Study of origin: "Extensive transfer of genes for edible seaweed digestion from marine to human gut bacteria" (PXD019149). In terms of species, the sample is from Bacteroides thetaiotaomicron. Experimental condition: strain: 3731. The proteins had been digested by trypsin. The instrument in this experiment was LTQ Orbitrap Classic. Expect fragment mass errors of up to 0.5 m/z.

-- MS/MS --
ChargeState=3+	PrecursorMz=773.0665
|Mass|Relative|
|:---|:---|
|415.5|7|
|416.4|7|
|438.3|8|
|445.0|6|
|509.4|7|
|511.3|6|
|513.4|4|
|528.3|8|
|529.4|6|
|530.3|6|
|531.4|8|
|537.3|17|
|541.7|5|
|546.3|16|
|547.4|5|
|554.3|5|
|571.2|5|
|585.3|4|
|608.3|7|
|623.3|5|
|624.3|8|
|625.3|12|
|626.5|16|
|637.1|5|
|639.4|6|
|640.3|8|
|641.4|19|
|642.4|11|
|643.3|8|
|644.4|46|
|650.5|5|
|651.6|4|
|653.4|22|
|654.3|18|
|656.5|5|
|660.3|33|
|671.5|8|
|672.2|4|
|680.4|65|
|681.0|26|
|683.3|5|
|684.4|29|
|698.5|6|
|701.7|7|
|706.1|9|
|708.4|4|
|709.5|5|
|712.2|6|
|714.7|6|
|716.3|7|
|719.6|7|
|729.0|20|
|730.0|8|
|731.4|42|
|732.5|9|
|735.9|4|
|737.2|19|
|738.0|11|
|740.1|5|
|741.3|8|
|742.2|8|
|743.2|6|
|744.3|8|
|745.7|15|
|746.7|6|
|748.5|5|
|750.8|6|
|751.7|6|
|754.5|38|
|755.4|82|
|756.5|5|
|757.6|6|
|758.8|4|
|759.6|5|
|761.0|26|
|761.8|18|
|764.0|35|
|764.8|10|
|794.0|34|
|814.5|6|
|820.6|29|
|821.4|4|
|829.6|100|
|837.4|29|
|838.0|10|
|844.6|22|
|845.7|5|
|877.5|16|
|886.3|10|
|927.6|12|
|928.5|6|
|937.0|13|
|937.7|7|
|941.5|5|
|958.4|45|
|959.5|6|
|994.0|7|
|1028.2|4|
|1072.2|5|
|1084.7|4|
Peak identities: y_16²⁺ 829.6, y_13²⁺ 680.4, y_6 644.4, b_9 958.4, y_7 731.4, b_15²⁺ 794.0, b_16²⁺ 837.4, y_16-H2O²⁺ 820.6, y_8 or b_8 844.6, y_14²⁺ or b_14²⁺ 737.2, b_5 546.3, y_18²⁺ 937.0, b_17²⁺ or y_17²⁺ 886.3, y_7 M+1 732.5, b_5-H2O or b_10²⁺ 528.3, b_9 M+1 959.5
Interpretation: ALFITNPSNPPSYALSPETAAR (confidence 90%)
Monoisotopic mass: 2316.1750 Da; Error: +1.1 ppm; Explained intensity: 36%; Observed mass: 2316.178 Da; Order taken from the database: A1-I4, P7-N9, P10-L15, P17-R22